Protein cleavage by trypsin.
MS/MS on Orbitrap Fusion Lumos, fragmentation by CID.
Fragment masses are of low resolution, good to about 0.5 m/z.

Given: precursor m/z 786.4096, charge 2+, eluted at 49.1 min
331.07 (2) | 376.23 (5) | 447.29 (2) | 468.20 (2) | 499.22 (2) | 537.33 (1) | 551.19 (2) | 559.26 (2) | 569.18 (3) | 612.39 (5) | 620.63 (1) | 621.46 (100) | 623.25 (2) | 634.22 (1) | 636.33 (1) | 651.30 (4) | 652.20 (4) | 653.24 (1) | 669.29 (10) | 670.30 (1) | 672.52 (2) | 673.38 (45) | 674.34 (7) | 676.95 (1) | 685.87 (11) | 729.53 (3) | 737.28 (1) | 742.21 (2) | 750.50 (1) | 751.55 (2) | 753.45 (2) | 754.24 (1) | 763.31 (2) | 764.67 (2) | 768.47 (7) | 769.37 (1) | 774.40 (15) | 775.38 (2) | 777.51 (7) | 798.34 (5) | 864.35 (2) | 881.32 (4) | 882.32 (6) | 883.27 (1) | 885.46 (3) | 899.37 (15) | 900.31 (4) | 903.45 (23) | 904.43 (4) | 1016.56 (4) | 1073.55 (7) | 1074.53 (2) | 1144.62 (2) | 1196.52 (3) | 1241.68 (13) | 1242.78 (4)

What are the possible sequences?
NSEPAGLETPEAK[TMT6plex] (99%)

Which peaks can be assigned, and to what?
y1+ 376.23, y2+ 447.29, y4+ 673.38, y5+ 774.40, y6+ 903.45, y7+ 1016.56, y8+ 1073.55, y10+ 1241.68, y10++ 621.46, y11++ 685.87, y12++ 729.53, b3+ 331.07, b7+ 669.29, b8+ 798.34, b9+ 899.37, b12+ 1196.52, y3-NH3+ 559.26, y6-H2O+ 885.46, y10-H2O++ 612.39, b7-H2O+ 651.30, b7-NH3+ 652.20, b9-H2O+ 881.32, b9-NH3+ 882.32, precursor-H2O++ 777.51, b7-NH3+ isotope 653.24, b7+ isotope 670.30, y4+ isotope 674.34, y5+ isotope 775.38, b9-NH3+ isotope 883.27, b9+ isotope 900.31, y6+ isotope 904.43, y8+ isotope 1074.53, y10+ isotope 1242.78

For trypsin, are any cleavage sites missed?
It has none.

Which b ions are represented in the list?
b3, b7, b8, b9 and b12.

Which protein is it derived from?
Bifunctional glutamate/proline--tRNA ligase (EPRS1, P07814), residues 890 to 902.

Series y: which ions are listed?
y1, y2, y4, y5, y6, y7, y8, y10, y11 and y12.